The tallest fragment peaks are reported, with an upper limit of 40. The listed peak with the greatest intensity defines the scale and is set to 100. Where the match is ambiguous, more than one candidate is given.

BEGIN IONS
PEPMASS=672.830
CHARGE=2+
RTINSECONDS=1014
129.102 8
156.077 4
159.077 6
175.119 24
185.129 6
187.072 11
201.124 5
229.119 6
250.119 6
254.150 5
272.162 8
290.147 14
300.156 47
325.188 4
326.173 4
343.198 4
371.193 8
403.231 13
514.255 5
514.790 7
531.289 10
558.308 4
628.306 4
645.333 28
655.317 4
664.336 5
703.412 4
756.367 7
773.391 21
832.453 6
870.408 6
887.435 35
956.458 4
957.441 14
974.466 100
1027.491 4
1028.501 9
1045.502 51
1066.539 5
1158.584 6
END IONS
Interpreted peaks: {"a2": 159.08, "y1": 175.12, "internal LA": 185.13, "b2": 187.07, "internal DL-CO": 201.12, "internal DL": 229.12, "a3": 272.16, "y2": 290.15, "b3": 300.16, "a4": 343.20, "b4": 371.19, "y3": 403.23, "y4": 531.29, "y5-NH3": 628.31, "y5": 645.33, "y6-NH3": 756.37, "y6": 773.39, "y7-NH3": 870.41, "y7": 887.44, "y8-H2O": 956.46, "y8-NH3": 957.44, "y8": 974.47, "y9-H2O": 1027.49, "y9": 1045.50, "y10": 1158.58}
Peptide: ADLASNQNQLDR 0.99
PTMs: none
Formula: C53H89N19O22
Calculated mass: 1343.6430 Da
Share of listed intensity explained: 85%
Bond coverage: 10 of 11
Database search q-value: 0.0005

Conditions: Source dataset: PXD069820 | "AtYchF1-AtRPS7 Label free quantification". Source organism: Arabidopsis thaliana. Label-free proteomics of Arabidopsis seedlings overexpressing AtYchF1 or AtRPS7 in their respective knockdown mutant backgrounds. Lines expressing interaction-deficient mutant forms are included to assess the functional significance of the YchF1–RPS7 interaction, with Columbia wild type as a control. The sample: material: whole seedlings; time: 11 days old. The peptides come from proteins digested with trypsin. Mass spectrometer: Orbitrap Fusion Lumos. Fragmentation method: HCD.